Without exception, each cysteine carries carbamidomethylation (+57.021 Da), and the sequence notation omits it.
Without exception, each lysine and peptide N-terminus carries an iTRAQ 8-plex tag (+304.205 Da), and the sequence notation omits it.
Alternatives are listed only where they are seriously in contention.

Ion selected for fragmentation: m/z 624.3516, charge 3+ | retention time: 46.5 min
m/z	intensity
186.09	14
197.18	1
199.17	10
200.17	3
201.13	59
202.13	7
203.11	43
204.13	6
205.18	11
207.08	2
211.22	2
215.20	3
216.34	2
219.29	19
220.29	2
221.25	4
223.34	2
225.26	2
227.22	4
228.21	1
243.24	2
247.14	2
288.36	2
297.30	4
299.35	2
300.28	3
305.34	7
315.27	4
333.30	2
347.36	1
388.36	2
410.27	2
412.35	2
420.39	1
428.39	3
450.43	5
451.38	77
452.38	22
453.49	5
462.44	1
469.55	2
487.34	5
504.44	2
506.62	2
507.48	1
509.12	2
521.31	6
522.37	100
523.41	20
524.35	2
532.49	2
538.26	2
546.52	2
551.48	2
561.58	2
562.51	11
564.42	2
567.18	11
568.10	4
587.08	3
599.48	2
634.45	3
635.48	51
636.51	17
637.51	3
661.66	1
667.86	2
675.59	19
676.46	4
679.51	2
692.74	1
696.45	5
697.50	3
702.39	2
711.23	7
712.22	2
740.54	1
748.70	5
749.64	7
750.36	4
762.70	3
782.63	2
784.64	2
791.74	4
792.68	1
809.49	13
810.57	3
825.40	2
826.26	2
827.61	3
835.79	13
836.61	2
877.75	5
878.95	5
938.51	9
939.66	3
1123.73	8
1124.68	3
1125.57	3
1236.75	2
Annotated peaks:
y1 451.38
y2-H2O 504.44
y2 522.37
y2 M+1 523.41
b7^2 562.51
y3 635.48
y3 M+1 636.51
b9^2 675.59
b3 696.45
b3 M+1 697.50
y4 748.70
b4 809.49
b4 M+1 810.57
b5 938.51
b5 M+1 939.66
Suggested sequence: M[Oxidation]DELEGQLLAK
Probability correct: 99%
Monoisotopic mass: 1870.0331 Da
Mass error: -0.1 ppm
Bonds covered: 7 of 10
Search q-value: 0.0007
Precursor neutral mass: 1870.033 Da

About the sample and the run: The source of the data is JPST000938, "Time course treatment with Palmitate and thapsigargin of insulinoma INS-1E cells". Sample from Rattus rattus. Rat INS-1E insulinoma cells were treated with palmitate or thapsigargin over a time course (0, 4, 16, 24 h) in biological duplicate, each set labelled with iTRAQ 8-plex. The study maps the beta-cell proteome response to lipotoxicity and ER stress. The sample: material: INS-1E insulinoma cells; strain: INS-1E. Digestion of the proteins employed trypsin. Spectra from LTQ Orbitrap Velos, fragmentation method CID. Fragment masses are of low resolution, good to about 0.5 m/z.